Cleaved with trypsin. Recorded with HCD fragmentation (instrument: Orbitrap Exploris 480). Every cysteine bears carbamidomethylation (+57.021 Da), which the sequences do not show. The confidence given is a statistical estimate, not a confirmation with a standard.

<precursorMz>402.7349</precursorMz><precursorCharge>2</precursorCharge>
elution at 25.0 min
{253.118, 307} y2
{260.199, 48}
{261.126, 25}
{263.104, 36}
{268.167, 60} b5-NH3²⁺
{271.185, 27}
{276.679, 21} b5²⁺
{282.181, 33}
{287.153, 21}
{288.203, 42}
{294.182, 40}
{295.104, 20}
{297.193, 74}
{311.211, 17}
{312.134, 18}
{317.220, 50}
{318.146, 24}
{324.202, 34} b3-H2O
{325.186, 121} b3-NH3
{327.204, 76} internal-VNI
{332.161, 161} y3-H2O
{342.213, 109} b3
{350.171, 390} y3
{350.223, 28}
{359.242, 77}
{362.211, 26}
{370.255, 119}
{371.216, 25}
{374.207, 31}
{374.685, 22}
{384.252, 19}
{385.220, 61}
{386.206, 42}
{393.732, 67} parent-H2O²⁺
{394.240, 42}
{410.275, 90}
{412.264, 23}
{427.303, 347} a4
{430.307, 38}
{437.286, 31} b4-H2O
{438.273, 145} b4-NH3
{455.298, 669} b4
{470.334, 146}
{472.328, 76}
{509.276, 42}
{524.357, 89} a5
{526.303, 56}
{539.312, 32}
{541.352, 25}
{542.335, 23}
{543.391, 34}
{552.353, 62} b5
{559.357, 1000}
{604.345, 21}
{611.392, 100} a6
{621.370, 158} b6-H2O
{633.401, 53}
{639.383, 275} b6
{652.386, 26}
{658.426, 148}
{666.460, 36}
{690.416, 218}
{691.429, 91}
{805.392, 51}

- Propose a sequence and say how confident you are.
  1) KVNIPSF (90%)